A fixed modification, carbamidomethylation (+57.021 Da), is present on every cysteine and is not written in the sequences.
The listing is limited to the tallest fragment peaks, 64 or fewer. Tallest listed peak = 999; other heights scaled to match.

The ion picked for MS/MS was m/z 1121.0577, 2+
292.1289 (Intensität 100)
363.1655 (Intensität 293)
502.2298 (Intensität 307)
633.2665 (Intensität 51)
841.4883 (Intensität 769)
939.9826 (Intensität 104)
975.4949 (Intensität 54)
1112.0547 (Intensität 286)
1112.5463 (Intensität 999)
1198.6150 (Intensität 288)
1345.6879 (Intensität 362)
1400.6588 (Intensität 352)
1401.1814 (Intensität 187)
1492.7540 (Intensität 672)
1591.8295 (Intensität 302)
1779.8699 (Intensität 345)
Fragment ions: 1112.55 [p-NH3++] | 841.49 [y8] | 1492.75 [y13] | 1345.69 [y12] | 1779.87 [y16] | 502.23 [b5-NH3] | 1591.83 [y14] | 363.17 [b3] | 1198.62 [y11] | 1112.05 [p-H2O++] | 939.98 [y17++] | 292.13 [b2] | 975.49 [y18++] | 633.27 [b6-NH3]
Candidate: QYAVGMVFFNQDPVKAEAAR
Confidence: 90%
Modifications: none | Precursor error: -1.8 ppm | Intensity explained: 90% | Cleavages seen: 8 of 19 | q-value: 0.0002 | Protein: Glutamate synthase [NADPH] large chain (gltB, Q88CV4) | Protein positions: 84-103 | Protein's organism: Pseudomonas putida

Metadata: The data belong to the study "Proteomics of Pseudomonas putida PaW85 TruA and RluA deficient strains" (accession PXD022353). Source organism: Pseudomonas putida KT2440. Conditions of this sample: strain: PaW85 (KT2440 isogenic); material: whole cells; genotype: wild type; medium: M9 glucose + casamino acids; time: mid-log phase. Proteins were cut into peptides with trypsin. The instrument in this experiment was LTQ Orbitrap XL.